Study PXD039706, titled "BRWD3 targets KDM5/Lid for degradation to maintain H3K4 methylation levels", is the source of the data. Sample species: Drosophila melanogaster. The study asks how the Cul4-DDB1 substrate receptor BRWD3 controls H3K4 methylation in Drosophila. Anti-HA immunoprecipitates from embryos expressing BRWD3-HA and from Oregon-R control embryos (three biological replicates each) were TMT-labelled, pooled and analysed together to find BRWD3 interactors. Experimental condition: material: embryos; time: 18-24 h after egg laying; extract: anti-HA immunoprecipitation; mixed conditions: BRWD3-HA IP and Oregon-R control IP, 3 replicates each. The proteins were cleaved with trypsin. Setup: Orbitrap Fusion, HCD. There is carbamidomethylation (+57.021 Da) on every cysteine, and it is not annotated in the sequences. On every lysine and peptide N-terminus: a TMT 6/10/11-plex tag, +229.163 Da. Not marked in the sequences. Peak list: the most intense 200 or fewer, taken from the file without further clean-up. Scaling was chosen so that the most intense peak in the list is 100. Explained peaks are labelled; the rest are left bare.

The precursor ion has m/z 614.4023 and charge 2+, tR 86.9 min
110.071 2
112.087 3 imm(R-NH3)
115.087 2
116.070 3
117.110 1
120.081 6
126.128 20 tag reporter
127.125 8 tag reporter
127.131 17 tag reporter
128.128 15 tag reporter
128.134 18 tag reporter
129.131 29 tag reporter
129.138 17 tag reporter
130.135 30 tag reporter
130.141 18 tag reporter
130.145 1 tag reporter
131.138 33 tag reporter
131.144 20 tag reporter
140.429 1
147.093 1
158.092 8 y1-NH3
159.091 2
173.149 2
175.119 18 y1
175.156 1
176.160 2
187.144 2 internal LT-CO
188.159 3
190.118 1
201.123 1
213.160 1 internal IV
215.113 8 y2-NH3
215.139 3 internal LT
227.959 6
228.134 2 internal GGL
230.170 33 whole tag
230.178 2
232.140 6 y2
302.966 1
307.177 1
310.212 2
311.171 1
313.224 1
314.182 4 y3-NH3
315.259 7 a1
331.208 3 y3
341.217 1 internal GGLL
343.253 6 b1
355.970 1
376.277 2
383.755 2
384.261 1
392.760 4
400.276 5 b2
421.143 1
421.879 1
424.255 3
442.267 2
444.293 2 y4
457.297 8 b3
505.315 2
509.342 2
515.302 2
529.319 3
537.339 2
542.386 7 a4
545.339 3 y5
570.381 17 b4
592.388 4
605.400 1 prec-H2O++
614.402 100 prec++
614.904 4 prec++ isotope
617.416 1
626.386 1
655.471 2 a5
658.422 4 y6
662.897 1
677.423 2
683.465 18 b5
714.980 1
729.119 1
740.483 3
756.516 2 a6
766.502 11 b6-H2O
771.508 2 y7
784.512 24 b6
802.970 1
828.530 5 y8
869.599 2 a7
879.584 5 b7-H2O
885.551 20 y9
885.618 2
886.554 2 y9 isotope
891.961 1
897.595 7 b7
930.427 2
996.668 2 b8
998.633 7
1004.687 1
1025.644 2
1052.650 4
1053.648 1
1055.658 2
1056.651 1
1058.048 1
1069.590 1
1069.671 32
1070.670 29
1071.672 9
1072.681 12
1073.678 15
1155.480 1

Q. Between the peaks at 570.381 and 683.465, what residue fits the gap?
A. Delta = 113.084; match: leucine or isoleucine (L/I) (residue mass 113.084).

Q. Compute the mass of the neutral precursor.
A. 1226.790 Da = 2 × (m/z − 1.00728).

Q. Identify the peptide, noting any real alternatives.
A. LGGLLTIVGR (confidence 0.99)

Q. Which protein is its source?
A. RE01652p (Dmel\CG12171, Q9VNF3), residues 29 to 38.

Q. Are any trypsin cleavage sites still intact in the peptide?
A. Missed sites: 0.